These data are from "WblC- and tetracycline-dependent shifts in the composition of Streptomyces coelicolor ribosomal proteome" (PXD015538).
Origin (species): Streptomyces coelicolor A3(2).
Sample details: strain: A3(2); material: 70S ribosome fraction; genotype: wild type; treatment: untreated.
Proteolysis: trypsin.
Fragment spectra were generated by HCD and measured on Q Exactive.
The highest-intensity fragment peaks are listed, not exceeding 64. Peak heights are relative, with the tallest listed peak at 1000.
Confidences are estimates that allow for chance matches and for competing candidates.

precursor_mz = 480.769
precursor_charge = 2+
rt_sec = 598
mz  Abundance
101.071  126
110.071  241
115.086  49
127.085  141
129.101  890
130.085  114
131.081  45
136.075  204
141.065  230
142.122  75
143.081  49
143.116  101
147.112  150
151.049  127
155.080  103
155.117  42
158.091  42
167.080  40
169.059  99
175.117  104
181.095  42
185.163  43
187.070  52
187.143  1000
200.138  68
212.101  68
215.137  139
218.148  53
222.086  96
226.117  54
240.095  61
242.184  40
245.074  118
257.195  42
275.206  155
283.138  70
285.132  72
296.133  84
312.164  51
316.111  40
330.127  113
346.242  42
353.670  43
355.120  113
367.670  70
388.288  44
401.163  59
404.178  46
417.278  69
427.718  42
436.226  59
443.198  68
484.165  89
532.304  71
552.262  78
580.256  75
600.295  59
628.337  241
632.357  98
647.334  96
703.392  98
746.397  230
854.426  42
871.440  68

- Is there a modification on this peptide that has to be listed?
  None.

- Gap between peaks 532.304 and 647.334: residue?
  That is a gap of 115.030, so it matches aspartate (D) (residue mass 115.027).

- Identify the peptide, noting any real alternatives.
  TIVDDAKAK
Confidence in the match: 0.99
Alternatives: none found

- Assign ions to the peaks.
  129.101  y1-H2O
130.085  y1-NH3
147.112  y1
187.143  a2
200.138  y2-H2O
215.137  b2
218.148  y2
330.127  internal-VDD
346.242  y3
401.163  internal-VDDA
417.278  y4
532.304  y5
647.334  y6
746.397  y7

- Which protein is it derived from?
  Membrane protein (SCO2900, Q9KZQ3), residues 39 to 47.